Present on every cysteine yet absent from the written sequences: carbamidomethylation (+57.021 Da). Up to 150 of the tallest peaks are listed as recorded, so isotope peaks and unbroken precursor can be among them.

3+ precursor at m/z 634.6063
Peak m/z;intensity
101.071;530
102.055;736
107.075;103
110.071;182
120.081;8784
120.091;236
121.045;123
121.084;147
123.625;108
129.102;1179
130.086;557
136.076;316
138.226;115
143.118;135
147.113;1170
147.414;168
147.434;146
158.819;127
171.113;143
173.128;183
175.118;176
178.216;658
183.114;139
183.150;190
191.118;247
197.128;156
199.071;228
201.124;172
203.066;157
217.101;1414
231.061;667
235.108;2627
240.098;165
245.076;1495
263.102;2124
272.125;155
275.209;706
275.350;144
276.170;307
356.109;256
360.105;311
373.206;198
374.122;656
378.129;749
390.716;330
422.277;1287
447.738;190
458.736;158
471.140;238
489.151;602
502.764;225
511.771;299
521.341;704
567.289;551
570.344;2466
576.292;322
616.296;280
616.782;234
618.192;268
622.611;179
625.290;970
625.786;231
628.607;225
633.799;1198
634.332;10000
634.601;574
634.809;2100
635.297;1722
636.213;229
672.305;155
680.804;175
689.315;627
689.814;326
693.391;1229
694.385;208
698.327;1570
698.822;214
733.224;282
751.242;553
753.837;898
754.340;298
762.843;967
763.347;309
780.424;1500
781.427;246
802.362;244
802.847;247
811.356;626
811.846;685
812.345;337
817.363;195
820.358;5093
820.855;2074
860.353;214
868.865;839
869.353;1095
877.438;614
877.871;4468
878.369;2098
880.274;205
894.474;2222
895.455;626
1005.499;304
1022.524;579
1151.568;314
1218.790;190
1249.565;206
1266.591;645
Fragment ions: 101.071 Imm-Q, 102.055 Imm-E, 120.081 Imm-F, 121.084 Imm-F isotope, 129.102 y1-H2O, 130.086 y1-NH3, 147.113 y1, 203.066 int. DD-CO, 231.061 int. DD, 235.108 a2, 245.076 int. DE, 263.102 b2, 272.125 int. GDV, 275.209 y2, 276.170 int. FK, 356.109 int. DEE-H2O, 360.105 int. DDE, 374.122 int. DEE, 378.129 b3, 390.716 y7^2+, 422.277 y3, 447.738 y8^2+, 489.151 int. DDEE, 502.764 y9-H2O^2+, 511.771 y9^2+, 521.341 y4, 567.289 y10-H2O^2+, 576.292 y10^2+, 625.290 y11-NH3^2+, 625.786 y11-NH3^2+ isotope, 628.607 precursor-H2O^3+, 634.601 precursor^3+, 636.213 b5, 689.315 y12-H2O^2+, 689.814 y12-H2O^2+ isotope, 693.391 y6, 694.385 y6 isotope, 698.327 y12^2+, 698.822 y12^2+ isotope, 733.224 b6-H2O, 751.242 b6, 753.837 y13-H2O^2+, 754.340 y13-H2O^2+ isotope, 762.843 y13^2+, 763.347 y13^2+ isotope, 780.424 y7, 781.427 y7 isotope, 811.356 y14-H2O^2+, 811.846 y14-NH3^2+, 812.345 y14-NH3^2+ isotope, 820.358 y14^2+, 820.855 y14^2+ isotope, 868.865 y15-H2O^2+, 869.353 b15-H2O^2+, 877.438 y8-NH3, 877.871 y15^2+, 878.369 y15^2+ isotope, 880.274 b7, 894.474 y8, 1005.499 y9-NH3, 1022.524 y9, 1151.568 y10, 1249.565 y11-NH3, 1266.591 y11
Suggested sequence: FDDEEDEQNSGDVFKK [99%]
Mods: none | Calculated monoisotopic mass: 1900.7963 Da | Backbone bonds with an ion: 14 of 15 | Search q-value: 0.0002 | Observed mass: 1900.797 Da | Cleavage: one end was not made by the enzyme

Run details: Sample conditions: run type: standard; material: synthetic tryptic peptide pool. The measurements used Orbitrap Fusion ETD as the mass spectrometer and HCD for fragmentation. Sample: chemically synthesised peptides.